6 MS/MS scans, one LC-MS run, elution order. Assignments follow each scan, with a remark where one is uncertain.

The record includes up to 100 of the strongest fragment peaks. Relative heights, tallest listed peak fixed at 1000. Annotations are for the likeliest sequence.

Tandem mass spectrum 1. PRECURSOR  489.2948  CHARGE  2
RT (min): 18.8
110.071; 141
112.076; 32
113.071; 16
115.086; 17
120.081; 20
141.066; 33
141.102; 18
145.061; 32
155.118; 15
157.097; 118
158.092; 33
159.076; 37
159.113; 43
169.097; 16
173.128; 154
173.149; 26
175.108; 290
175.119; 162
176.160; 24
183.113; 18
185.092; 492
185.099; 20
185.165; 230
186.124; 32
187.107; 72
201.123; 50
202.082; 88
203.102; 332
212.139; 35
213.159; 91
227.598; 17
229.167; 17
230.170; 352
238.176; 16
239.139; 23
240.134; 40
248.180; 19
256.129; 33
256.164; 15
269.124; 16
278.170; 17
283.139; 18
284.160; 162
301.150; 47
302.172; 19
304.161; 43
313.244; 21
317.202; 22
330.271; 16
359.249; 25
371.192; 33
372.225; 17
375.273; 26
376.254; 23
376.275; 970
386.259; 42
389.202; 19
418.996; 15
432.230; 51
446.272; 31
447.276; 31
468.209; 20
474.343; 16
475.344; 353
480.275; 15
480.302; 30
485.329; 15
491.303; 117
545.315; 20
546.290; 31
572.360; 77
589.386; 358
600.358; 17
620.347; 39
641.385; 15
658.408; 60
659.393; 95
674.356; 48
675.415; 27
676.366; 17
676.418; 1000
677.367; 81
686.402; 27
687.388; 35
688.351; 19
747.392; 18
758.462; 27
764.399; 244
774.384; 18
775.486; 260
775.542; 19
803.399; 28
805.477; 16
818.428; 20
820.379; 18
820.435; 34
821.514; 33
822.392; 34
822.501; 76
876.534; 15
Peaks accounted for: 376.275 y1 +K[TMT6plex] | 475.344 y2 +V | 589.386 y3 +N | 676.418 y4 +S | 775.486 y5 +V | 876.534 y6 +T | 203.102 b2 +TT | 302.172 b3 +V | 389.202 b4 +S | 359.249 y1-NH3 | 572.360 y3-NH3 | 658.408 y4-H2O | 659.393 y4-NH3 | 758.462 y5-NH3 | 185.092 b2-H2O | 284.160 b3-H2O | 371.192 b4-H2O | 175.108 a2 | 159.113 internal-VS-CO | 169.097 internal-VS-H2O | 173.128 internal-TV-CO | 183.113 internal-TV-H2O | 187.107 internal-VS | 201.123 internal-TV | 202.082 internal-SN | 283.139 internal-VSN-H2O | 301.150 internal-VSN | 230.170 whole tag
Best hit: TTVSNVK[TMT6plex]
ID confidence: very high, 99%
Also possible: -
Modifications: a TMT 6/10/11-plex tag on K7; Chemical formula: C39[13C]4H77N10[15N]O14; Precursor mass error: -0.6 ppm; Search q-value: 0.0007; Protein match: Glutathione peroxidase 3 (Gpx3, P46412)

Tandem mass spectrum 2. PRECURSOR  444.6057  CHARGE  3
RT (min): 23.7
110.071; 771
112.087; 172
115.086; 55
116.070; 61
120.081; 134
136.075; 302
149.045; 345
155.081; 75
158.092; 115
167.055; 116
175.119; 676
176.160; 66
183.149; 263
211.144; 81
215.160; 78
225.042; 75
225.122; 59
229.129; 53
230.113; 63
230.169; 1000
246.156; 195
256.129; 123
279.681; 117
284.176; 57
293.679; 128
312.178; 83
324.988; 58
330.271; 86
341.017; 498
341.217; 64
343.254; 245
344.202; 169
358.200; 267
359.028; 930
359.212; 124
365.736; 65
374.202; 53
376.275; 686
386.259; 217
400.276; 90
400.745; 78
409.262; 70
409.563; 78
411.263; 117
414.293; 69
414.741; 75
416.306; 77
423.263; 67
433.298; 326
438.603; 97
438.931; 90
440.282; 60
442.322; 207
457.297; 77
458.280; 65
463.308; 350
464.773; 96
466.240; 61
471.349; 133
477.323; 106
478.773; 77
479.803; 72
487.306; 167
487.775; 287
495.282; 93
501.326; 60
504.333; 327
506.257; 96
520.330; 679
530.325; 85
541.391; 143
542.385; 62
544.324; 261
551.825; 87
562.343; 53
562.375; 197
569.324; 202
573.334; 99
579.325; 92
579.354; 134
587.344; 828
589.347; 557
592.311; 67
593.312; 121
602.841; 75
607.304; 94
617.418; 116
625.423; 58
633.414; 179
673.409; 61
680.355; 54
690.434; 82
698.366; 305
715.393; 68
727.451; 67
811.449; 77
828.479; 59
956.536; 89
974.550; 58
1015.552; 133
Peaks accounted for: 376.275 y1 +K[TMT6plex] | 504.333 y2 +Q | 617.418 y3 +L | 293.679 b3^2 +[TMT6plex]-RAE | 715.393 b4 +E | 358.200 b4^2 | 828.479 b5 +L | 414.741 b5^2 | 956.536 b6 +Q | 478.773 b6^2 | 487.306 y2-NH3 | 464.773 y6-H2O^2 | 440.282 b2-NH3 | 569.324 b3-NH3 | 698.366 b4-NH3 | 811.449 b5-NH3 | 438.603 prec-H2O^3 | 438.931 prec-NH3^3 | 112.087 R-NH3 immonium | 230.169 whole tag
Best hit: [TMT6plex]-RAEELQK[TMT6plex]
ID confidence: low, 45%
Also possible: -

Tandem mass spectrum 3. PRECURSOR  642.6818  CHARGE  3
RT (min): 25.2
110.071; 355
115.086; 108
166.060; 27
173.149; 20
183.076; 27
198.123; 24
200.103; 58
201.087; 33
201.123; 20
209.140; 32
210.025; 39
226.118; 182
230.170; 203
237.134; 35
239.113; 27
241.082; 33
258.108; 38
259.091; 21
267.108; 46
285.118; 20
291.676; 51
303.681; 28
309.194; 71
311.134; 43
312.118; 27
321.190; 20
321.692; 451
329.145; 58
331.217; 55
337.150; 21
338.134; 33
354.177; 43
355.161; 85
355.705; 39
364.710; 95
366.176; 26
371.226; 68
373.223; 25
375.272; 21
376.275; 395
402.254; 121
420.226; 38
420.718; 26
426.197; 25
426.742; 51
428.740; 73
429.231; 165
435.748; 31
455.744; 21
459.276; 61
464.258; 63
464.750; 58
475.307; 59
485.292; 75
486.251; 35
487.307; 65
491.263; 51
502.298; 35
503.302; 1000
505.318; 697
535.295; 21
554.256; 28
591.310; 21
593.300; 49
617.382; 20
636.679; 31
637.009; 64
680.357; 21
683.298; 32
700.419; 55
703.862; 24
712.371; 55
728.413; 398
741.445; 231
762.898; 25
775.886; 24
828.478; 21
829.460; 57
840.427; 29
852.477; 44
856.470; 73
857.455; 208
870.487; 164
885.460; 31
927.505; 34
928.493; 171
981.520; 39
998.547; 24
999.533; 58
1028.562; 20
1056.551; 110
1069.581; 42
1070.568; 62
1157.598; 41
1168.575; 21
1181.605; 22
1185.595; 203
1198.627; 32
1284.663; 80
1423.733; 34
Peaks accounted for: 376.275 y1 +K[TMT6plex] | 505.318 y2 +E | 321.692 y3^2 +H | 741.445 y4 +V | 371.226 y4^2 | 870.487 y5 +E | 435.748 y5^2 | 998.547 y6 +Q | 1069.581 y7 +A | 535.295 y7^2 | 1198.627 y8 +Q[Deamidated] | 1423.733 y10 +PQ | 712.371 y10^2 | 762.898 y11^2 +T | 331.217 b1 +[TMT6plex]-T | 402.254 b2 +A | 503.302 b3 +T | 728.413 b5 +PQ | 857.455 b6 +Q[Deamidated] | 928.493 b7 +A | 1056.551 b8 +Q | 1185.595 b9 +E | 1284.663 b10 +V | 775.886 b12^2 +HE | 487.307 y2-H2O | 852.477 y5-H2O | 426.742 y5-H2O^2 | 981.520 y6-NH3 | 491.263 y6-NH3^2 | 1181.605 y8-NH3 | 703.862 y10-NH3^2 | 485.292 b3-H2O | 840.427 b6-NH3 | 1168.575 b9-NH3 | 475.307 a3 | 700.419 a5 | 829.460 a6 | 1028.562 a8 | 1157.598 a9 | 636.679 prec-H2O^3 | 637.009 prec-NH3^3 | 198.123 internal-PQ-CO | 200.103 internal-AQ | 201.087 internal-Q[Deamidated]A | 209.140 internal-VH-CO | 226.118 internal-PQ | 237.134 internal-VH | 239.113 internal-HE-CO | 258.108 internal-QQ[Deamidated] | 267.108 internal-HE | 329.145 internal-QQ[Deamidated]A | 355.161 internal-PQQ[Deamidated] | 366.176 internal-EVH | 426.197 internal-PQQ[Deamidated]A | 554.256 internal-PQQ[Deamidated]AQ | 683.298 internal-PQQ[Deamidated]AQE | 110.071 H immonium | 230.170 whole tag
Best hit: [TMT6plex]-TATPQQ[Deamidated]AQEVHEK[TMT6plex]
ID confidence: high, 95%
Also possible: -
Modifications: a TMT 6/10/11-plex tag on the N-terminus, deamidation on Q6 and a TMT 6/10/11-plex tag on K13; Chemical formula: C77[13C]8H138N20[15N]2O28; Precursor mass error: -1.3 ppm; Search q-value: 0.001; Protein match: Triosephosphate isomerase (Tpi1, P17751)

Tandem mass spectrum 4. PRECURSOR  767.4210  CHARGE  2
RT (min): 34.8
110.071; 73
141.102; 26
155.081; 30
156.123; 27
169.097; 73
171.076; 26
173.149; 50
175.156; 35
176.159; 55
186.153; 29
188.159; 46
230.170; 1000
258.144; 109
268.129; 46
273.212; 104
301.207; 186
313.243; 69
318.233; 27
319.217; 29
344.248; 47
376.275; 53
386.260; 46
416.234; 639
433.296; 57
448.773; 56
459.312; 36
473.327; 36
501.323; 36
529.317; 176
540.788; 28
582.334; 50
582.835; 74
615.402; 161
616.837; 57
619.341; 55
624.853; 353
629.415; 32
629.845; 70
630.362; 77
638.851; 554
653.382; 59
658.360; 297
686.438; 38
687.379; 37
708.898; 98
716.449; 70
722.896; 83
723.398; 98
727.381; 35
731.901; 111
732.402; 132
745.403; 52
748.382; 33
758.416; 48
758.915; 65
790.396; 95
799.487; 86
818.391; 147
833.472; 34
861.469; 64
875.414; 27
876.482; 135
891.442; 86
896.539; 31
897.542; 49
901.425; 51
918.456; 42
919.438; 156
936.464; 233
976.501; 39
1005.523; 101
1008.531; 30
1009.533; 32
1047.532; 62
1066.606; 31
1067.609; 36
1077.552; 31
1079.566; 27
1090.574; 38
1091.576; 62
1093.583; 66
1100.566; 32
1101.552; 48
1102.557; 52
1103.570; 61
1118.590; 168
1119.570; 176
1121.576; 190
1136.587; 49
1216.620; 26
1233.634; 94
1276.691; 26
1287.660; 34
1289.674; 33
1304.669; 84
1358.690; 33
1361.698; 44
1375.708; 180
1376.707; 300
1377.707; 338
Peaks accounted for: 258.144 y3 +PAA | 615.402 y4 +K[TMT6plex] | 716.449 y5 +T | 876.482 y6 +C[Carbamidomethyl] | 1005.523 y7 +E | 1233.634 y9 +DL | 301.207 b1 +[TMT6plex]-A | 416.234 b2 +D | 529.317 b3 +L | 658.360 b4 +E | 818.391 b5 +C[Carbamidomethyl] | 919.438 b6 +T | 1276.691 b7 +K[TMT6plex] | 638.851 b7^2 | 687.379 b8^2 +P | 722.896 b9^2 +A | 901.425 b6-H2O | 629.845 b7-H2O^2 | 273.212 a1 | 501.323 a3 | 630.362 a4 | 790.396 a5 | 891.442 a6 | 758.416 prec-H2O^2 | 619.341 internal-C[Carbamidomethyl]TK[TMT6plex] | 748.382 internal-EC[Carbamidomethyl]TK[TMT6plex] | 230.170 whole tag | 723.398 b9^2 13C | 758.915 prec-H2O^2 13C
Best hit: [TMT6plex]-ADLEC[Carbamidomethyl]TK[TMT6plex]PAA
ID confidence: very high, 99%
Also possible: -
Modifications: a TMT 6/10/11-plex tag on the N-terminus, carbamidomethylation on C5 and a TMT 6/10/11-plex tag on K7; Chemical formula: C60[13C]8H114N14[15N]2O21S; Precursor mass error: +0.0 ppm; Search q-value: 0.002; Protein match: Complement C3 (C3, P01027)

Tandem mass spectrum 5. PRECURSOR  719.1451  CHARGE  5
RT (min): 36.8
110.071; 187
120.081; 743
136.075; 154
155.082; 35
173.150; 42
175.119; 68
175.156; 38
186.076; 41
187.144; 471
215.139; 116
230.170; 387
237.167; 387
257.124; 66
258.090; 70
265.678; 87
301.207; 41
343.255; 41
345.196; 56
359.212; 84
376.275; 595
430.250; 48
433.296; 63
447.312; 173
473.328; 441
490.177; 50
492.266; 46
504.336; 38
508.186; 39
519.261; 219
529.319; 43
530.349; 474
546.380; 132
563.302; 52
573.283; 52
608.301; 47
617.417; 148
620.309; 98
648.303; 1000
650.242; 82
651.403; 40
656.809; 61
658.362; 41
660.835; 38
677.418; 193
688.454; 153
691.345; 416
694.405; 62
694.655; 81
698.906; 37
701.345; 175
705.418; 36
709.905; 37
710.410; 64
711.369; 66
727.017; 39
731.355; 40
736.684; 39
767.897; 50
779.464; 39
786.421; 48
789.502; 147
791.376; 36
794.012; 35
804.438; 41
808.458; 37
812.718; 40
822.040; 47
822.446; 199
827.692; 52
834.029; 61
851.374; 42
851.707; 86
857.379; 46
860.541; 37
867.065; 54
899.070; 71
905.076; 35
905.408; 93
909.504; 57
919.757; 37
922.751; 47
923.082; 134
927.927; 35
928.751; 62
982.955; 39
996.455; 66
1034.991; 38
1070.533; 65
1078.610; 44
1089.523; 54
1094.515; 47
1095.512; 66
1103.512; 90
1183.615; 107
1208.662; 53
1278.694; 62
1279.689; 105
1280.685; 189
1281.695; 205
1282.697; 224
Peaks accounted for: 376.275 y1 +K[TMT6plex] | 473.328 y2 +P | 237.167 y2^2 | 530.349 y3 +G | 265.678 y3^2 | 677.418 y4 +F | 808.458 y5 +M | 215.139 b2 +TL | 767.897 b13^2 | 1034.991 b17^2 | 1103.512 b18^2 +H | 905.076 b22^3 | 928.751 b23^3 +A | 1094.515 b18-H2O^2 | 187.144 a2 | 508.186 internal-PC[Carbamidomethyl]YS | 110.071 H immonium | 120.081 F immonium | 136.075 Y immonium | 230.170 whole tag | 905.408 b22^3 13C
Best hit: TLTSGGHAEHEGK[TMT6plex]PYC[Carbamidomethyl]NHPC[Carbamidomethyl]YSAMFGPK[TMT6plex]
ID confidence: high, 90%
Also possible: -
Modifications: a TMT 6/10/11-plex tag on K13, carbamidomethylation on C16, carbamidomethylation on C20 and a TMT 6/10/11-plex tag on K28; Chemical formula: C151[13C]8H237N41[15N]2O46S3; Precursor mass error: -0.2 ppm; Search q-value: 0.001; Protein match: Cysteine-rich protein 1 (Crip1, P63254)

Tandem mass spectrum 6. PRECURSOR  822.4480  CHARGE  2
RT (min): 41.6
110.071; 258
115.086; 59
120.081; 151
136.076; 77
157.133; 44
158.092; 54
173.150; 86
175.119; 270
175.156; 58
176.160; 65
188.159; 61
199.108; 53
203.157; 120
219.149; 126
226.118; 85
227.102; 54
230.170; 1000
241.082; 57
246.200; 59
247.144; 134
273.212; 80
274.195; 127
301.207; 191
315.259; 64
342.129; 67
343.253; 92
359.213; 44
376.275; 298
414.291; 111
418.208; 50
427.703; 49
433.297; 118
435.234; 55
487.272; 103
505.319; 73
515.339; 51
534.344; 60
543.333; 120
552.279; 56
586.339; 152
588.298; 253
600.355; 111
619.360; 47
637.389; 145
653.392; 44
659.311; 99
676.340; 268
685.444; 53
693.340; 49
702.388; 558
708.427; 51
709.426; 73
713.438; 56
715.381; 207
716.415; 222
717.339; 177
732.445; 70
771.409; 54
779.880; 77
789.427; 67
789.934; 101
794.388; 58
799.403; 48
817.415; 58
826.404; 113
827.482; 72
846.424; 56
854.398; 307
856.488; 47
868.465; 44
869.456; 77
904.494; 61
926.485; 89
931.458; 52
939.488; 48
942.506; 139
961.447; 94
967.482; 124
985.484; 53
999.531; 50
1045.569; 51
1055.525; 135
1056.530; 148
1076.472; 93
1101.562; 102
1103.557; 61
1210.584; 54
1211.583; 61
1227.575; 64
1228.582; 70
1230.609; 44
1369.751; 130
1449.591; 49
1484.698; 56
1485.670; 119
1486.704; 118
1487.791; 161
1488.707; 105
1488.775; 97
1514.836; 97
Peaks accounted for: 175.119 y1 +R | 702.388 y7 | 817.415 y8 +N[Deamidated] | 931.458 y9 +N | 1101.562 y11 +GI | 1230.609 y12 +E | 301.207 b1 +[TMT6plex]-A | 414.291 b2 +L | 543.333 b3 +E | 600.355 b4 +G | 713.438 b5 +I | 827.482 b6 +N | 942.506 b7 +N[Deamidated] | 999.531 b8 +G | 158.092 y1-NH3 | 799.403 y8-H2O | 273.212 a1 | 515.339 a3 | 685.444 a5 | 230.170 whole tag
Best hit: [TMT6plex]-ALEGINN[Deamidated]GITQAGR
ID confidence: very high, 99%
Also possible: -
Modifications: a TMT 6/10/11-plex tag on the N-terminus and deamidation on N7; Chemical formula: C66[13C]4H119N20[15N]O24; Precursor mass error: -1.6 ppm; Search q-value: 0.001; Protein match: Suprabasin (Sbsn, Q8CIT9)

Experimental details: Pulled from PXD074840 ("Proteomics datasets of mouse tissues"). The sample was taken from Mus musculus. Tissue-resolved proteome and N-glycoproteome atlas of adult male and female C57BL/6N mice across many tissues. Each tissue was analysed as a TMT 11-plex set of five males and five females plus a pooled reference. Recorded for this sample: strain: C57BL/6N; sex: male and female mixed in TMT set. Proteins were cut into peptides with trypsin. MS2 spectra: HCD, acquired on Orbitrap Exploris 240.